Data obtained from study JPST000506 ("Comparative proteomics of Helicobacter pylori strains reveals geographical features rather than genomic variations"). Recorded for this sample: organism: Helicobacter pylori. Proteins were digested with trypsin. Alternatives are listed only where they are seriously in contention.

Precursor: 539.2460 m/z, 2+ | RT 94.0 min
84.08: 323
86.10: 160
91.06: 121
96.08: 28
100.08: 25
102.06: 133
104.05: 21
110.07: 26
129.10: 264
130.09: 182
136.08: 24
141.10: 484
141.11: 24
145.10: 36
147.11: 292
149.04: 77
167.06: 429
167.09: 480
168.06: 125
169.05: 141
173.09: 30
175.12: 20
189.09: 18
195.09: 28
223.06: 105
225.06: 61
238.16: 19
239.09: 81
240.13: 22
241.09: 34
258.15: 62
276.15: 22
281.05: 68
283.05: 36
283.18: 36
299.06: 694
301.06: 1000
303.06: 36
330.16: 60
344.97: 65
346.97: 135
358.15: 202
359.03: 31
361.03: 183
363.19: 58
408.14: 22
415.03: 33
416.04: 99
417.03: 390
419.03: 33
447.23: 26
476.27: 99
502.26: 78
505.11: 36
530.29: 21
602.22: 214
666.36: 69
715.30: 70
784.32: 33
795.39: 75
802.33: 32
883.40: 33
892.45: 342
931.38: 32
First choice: (cam)-HYEDLSEK - low, 50%; else H(cam)YEDLSEK - low, 40%
The site of the modification is ambiguous.
Annotation for the leading candidate: imm(K-NH3) = 84.08, imm(L/I) = 86.10, imm(E) = 102.06, imm(H) = 110.07, y1-H2O = 129.10, y1-NH3 = 130.09, imm(Y) = 136.08, y1 = 147.11, a1 = 167.09, b1 = 195.09, y2-H2O = 258.15, y2 = 276.15, a2 = 330.16, b2 = 358.15, y3 = 363.19, y4 = 476.27, b4 = 602.22, b5 = 715.30, b6-H2O = 784.32, b6 = 802.33, y7 = 883.40, b7 = 931.38